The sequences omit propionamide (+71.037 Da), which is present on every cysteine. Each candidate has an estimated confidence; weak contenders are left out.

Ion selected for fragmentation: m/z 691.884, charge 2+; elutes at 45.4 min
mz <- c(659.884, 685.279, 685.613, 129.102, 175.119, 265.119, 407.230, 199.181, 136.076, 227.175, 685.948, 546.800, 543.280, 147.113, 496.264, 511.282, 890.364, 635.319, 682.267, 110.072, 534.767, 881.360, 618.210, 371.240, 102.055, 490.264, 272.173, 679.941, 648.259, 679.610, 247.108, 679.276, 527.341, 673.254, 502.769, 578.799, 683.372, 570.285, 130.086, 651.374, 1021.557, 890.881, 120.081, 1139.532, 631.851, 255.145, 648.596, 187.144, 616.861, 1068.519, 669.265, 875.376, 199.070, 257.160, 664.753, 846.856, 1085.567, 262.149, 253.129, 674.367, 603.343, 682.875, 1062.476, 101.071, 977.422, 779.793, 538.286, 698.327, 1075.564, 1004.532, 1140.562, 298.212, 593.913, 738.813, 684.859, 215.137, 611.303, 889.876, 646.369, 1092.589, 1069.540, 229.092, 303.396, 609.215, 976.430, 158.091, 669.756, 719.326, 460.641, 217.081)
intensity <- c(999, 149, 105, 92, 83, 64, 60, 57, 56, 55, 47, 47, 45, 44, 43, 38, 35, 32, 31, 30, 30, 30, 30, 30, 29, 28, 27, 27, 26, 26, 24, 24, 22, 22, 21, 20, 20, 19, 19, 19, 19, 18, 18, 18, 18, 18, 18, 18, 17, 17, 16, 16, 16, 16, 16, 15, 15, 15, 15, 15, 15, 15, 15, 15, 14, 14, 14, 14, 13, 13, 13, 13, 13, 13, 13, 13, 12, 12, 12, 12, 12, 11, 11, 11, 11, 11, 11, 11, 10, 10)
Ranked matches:
1. IIAPANM[Oxidation]ERPVR: 90%
Modifications: oxidation on M7 | Calculated mass: 1381.7500 Da | Intensity explained: 48% | Protein: Abl interactor 1 (ABI1, Q8IZP0) | Residues: 124-135 | Residues whose order the peaks leave open: P4-E8, P10-V11
Interpreted peaks: y1 = 175.119; y3 = 371.240; y4 = 527.341; y9++ = 543.280; y10++ = 578.799; b2 = 227.175; b3 = 298.212; y1-NH3 = 158.091; y2-NH3 = 257.160; y9-CH4SO = 1021.557; y9-NH3 = 1068.519; y9-CH4SO++ = 511.282; y9-NH3++ = 534.767; y10-CH4SO = 1092.589; y10-CH4SO++ = 546.800; y10-NH3++ = 570.285; a2 = 199.181; p-CH4SO++ = 659.884; p-H2O++ = 682.875; p-NH3++ = 683.372; immonium E = 102.055

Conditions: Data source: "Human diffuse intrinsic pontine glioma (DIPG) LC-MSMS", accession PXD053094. Taxon: Homo sapiens. Whole-cell lysates of DIPG cells immunoprecipitated with anti-Flag affinity gel, eluates run on SDS-PAGE, Coomassie-stained bands excised, in-gel digested and analysed by LC-MS/MS on a Q Exactive HF; database search against human UniProt at 1% FDR. Conditions of this sample: material: anti-Flag immunoprecipitate from whole-cell lysate; extract: Flag affinity pull-down, SDS-PAGE gel bands. Proteins were cut into peptides with trypsin. Instrument: Q Exactive HF; fragmentation: HCD.